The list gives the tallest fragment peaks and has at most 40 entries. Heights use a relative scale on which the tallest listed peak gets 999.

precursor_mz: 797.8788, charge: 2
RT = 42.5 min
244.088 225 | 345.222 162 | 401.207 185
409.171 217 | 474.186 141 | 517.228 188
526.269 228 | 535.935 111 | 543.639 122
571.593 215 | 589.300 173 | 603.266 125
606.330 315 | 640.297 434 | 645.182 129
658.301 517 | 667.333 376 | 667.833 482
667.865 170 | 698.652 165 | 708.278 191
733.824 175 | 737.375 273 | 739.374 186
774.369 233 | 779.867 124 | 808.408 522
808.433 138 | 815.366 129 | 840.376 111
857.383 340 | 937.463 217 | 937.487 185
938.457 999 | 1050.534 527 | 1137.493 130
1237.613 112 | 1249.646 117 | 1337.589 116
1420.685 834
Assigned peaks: y3 +AVR = 345.22 | y5 +FN = 606.33 | y6 +M = 737.38 | y7 +A = 808.41 | y8 +E = 937.46 | y9 +I = 1050.53 | y12++ +PDA = 667.33 | y13 +S = 1420.69 | b5 = 474.19 | b7 +AI = 658.30 | y5-NH3 = 589.30 | b3-H2O = 244.09 | b7-H2O = 640.30 | b9-H2O = 840.38 | y12++ M+1 = 667.83
Possible sequences:
* SSSPDAIEAMFNAVR (99%)
Molecular formula: C67H107N19O24S
Calculated monoisotopic mass: 1593.7457 Da
Precursor mass error: -1.7 ppm
Explained intensity: 51%
Cleavages seen: 9 of 14

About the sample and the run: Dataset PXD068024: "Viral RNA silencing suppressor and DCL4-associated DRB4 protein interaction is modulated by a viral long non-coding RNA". Biological source: Nicotiana benthamiana. Conditions of this sample: material: leaf; treatment: TurboID-EYFP-p14 (bait); extract: streptavidin enrichment of biotinylated proteins; dose: 200 µM biotin; time: 40 h post-infiltration plus 6 h biotin; method: timsTOF Pro 2, DDA. The peptides result from digestion with trypsin.